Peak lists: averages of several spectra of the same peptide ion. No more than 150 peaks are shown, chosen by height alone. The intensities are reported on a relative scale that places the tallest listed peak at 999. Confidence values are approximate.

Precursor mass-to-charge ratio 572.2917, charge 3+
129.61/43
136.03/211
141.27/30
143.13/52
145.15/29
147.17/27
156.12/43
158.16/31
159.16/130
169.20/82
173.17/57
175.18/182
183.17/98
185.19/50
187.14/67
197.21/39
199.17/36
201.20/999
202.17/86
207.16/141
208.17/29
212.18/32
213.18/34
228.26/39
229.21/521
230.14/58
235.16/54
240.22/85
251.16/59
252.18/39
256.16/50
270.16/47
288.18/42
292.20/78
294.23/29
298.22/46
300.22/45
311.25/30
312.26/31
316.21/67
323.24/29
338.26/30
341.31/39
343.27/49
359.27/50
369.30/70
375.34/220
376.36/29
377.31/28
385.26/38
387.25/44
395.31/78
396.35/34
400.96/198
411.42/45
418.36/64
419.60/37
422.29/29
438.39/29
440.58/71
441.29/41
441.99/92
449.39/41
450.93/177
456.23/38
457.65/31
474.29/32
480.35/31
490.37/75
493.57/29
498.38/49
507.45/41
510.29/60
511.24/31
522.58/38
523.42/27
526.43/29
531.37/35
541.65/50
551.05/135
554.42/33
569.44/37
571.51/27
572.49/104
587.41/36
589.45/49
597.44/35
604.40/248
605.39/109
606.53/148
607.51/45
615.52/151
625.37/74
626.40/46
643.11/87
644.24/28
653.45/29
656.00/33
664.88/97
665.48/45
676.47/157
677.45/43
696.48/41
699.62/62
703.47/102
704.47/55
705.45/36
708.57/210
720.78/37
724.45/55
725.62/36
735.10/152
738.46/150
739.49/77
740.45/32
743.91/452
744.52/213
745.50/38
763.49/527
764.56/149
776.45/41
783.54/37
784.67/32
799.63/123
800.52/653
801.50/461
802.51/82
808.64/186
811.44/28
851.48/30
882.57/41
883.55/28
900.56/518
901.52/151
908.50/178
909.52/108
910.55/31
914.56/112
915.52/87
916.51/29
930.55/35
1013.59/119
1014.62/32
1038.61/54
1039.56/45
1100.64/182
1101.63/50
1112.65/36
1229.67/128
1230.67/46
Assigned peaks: y1 +R = 175.18; y3 +SI = 375.34; y4 +D = 490.37; y5 +V = 589.45; y6 +S = 676.47; y7 +S = 763.49; y8 +H = 900.56; y8^2+ = 450.93; y9 +L = 1013.59; y10 +S = 1100.64; y10^2+ = 551.05; y11 +E = 1229.67; y12^2+ +V = 664.88; y13^2+ +S = 708.57; y14^2+ +A = 743.91; y15^2+ +E = 808.64; b2 +VE = 229.21; b3 +A = 300.22; b4 +S = 387.25; y8-18^2+ = 441.99; y11-18^2+ = 606.53; y14-18^2+ = 735.10; y15-18^2+ = 799.63; b4-18 = 369.30; b12-18^2+ = 604.40; a2 = 201.20; y11^2+ or b6 = 615.52; y3 M+1 = 376.36; y6 M+1 = 677.45; y7 M+1 = 764.56; y8 M+1 = 901.52; y9 M+1 = 1014.62; y10 M+1 = 1101.63; y11 M+1 = 1230.67
Peptide: VEASVESLHSSVDSIR
Certainty: 0.99
Chemical formula: C71H119N21O28
Share of listed intensity explained: 47%

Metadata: The material is from Zea mays. Peptide fragmentation: HCD. Expect fragment mass errors of up to 0.5 m/z.